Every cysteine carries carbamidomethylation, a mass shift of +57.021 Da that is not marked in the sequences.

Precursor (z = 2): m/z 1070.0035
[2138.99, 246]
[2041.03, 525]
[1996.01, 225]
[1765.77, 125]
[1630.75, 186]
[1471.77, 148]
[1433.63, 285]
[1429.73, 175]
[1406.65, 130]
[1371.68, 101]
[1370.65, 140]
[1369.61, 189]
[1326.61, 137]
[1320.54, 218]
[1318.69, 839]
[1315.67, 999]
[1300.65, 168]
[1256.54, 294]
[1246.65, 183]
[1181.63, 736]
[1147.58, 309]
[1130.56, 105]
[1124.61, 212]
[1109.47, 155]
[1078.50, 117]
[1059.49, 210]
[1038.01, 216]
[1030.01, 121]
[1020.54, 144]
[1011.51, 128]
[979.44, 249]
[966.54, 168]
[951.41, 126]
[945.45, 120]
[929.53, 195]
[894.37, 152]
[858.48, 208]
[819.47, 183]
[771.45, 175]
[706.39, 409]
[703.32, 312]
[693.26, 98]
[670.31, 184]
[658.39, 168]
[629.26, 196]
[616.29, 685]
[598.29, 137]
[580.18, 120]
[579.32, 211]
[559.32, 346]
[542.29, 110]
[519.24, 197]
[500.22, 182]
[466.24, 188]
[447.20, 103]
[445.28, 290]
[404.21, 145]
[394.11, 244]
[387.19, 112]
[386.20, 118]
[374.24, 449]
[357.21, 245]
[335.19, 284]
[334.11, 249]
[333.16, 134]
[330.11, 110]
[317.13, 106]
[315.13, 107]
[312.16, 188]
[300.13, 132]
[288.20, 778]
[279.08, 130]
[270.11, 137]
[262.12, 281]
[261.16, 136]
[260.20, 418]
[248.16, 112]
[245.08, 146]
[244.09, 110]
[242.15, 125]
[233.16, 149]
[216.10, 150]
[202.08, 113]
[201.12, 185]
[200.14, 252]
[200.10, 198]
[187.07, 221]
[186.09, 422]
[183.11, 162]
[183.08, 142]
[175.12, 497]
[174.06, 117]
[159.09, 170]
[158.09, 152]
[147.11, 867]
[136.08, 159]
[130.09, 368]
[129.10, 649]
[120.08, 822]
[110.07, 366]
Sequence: GEM[Oxidation]MDLQHGSAFLFNANIK
Match confidence: 80%
Lower-ranked matches: GEMM[Oxidation]DLQHGSAFLFNANIK 20%
The site of the modification is ambiguous.
Protein's organism: Spodoptera frugiperda | Observed mass: 2137.992 Da
Marked peaks for the leading candidate: {"147.11": "y1 +K", "260.20": "y2 +I", "374.24": "y3 +N", "445.28": "y4 +A", "559.32": "y5 +N", "706.39": "y6 +F", "819.47": "y7 +L", "966.54": "y8 +F", "1124.61": "y10 +SA", "1181.63": "y11 +G", "1318.69": "y12 +H", "187.07": "b2 +GE", "334.11": "b3 +M[Oxidation]", "580.18": "b5 +MD", "693.26": "b6 +L", "1320.54": "b12", "1433.63": "b13 +L", "1765.77": "b16 +FNA", "129.10": "y1-18", "130.09": "y1-17", "357.21": "y3-17", "542.29": "y5-17", "1429.73": "y13-17", "270.11": "b3-64", "629.26": "b6-64", "894.37": "b8-64", "951.41": "b9-64", "1109.47": "b11-64", "1256.54": "b12-64", "1369.61": "b13-64", "1630.75": "b15-64", "1038.01": "precursor-64(2+)", "2138.99": "precursor", "216.10": "int GSA", "300.13": "int NAN", "333.16": "int FNA", "394.11": "int M[Oxidation]MD", "447.20": "int FNAN", "110.07": "imm. H", "120.08": "imm. F"}

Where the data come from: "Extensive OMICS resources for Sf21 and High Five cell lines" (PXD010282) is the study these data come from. The study covers Spodoptera frugiperda and Trichoplusia ni. Sample conditions: strain: Sf21; material: cells; extract: tryptic peptides, high pH reversed-phase prefractionated; method: MaxQuant Andromeda peak list, HCD FTMS. Digestion enzyme: trypsin. Fragment peaks have been charge-reduced to 1+ wherever their charge could be determined.